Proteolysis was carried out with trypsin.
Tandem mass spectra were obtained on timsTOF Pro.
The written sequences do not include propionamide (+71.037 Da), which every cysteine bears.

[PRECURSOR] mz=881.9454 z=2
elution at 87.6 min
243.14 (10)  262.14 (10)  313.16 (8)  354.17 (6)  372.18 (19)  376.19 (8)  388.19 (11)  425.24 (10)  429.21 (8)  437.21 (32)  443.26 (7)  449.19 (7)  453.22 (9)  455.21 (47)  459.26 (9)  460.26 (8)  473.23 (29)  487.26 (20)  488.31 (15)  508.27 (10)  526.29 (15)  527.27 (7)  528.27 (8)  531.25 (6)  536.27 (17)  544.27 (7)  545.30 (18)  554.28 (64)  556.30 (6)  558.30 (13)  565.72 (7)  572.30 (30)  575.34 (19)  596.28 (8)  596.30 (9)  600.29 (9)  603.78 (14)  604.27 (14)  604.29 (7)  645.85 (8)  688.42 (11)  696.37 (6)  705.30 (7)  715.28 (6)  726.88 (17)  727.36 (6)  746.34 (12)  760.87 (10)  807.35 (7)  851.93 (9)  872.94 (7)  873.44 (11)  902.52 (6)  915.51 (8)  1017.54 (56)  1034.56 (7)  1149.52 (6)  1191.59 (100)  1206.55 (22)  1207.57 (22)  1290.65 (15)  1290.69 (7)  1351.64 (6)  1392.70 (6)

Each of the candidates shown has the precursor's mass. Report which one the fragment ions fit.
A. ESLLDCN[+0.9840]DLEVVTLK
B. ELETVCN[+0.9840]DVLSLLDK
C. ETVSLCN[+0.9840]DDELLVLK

Answer: B

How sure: very strong, 99%
Fragment assignments: b2 (243.14); y2 (262.14); b3-H2O (354.17); b3 (372.18); y8-NH3²⁺ (443.26); b4-H2O (455.21); b4 (473.23); y4 (488.31); b5-H2O (554.28); b5 (572.30); y5 (575.34); y10²⁺ (596.30); y6 (688.42); y12²⁺ (696.37); b6 (746.34); y13²⁺ (760.87); precursor-H2O²⁺ (872.94); precursor-NH3²⁺ (873.44); y8 (902.52); y9 (1017.54); y10 (1191.59); y11 (1290.65)